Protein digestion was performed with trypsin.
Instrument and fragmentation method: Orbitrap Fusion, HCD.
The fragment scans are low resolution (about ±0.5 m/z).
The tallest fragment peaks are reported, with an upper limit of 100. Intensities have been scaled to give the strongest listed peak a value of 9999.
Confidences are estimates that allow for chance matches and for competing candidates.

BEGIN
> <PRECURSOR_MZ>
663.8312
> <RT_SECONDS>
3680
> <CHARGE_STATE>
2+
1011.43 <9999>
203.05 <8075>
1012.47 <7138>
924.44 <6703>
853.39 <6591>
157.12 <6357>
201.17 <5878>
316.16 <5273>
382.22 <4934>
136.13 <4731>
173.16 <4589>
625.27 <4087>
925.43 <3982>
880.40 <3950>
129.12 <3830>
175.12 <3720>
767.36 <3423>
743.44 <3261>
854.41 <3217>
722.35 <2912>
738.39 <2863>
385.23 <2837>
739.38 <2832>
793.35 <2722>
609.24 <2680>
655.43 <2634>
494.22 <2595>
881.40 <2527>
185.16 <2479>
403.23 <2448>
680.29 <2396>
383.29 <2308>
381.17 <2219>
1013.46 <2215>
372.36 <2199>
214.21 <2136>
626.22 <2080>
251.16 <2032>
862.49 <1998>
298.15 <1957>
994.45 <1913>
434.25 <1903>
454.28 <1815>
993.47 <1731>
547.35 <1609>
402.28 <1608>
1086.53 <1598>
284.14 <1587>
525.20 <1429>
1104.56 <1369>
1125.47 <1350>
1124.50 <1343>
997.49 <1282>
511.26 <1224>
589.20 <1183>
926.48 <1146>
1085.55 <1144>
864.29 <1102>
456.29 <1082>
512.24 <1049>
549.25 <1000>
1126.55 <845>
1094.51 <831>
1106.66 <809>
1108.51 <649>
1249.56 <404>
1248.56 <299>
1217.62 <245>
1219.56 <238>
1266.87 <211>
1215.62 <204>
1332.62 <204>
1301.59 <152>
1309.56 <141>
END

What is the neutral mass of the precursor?
With 1.00728 as the proton mass, (m/z − 1.00728) × 2 = 1325.648 Da.

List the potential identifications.
SDLSADINEHLI
Probability correct: 0.99

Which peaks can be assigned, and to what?
m/z 1011.43: y9
m/z 203.05: b2
m/z 1012.47: y9+i
m/z 924.44: y8
m/z 853.39: y7
m/z 316.16: b3
m/z 382.22: y3
m/z 625.27: y5
m/z 925.43: y8+i
m/z 175.12: a2
m/z 854.41: y7+i
m/z 738.39: y6
m/z 385.23: b4-H2O
m/z 494.22: y4-NH3
m/z 185.16: b2-H2O
m/z 403.23: b4
m/z 626.22: y5+i
m/z 298.15: b3-H2O
m/z 994.45: y9-NH3
m/z 993.47: y9-H2O
m/z 1124.50: y10
m/z 511.26: y4
m/z 589.20: b6
m/z 456.29: b5-H2O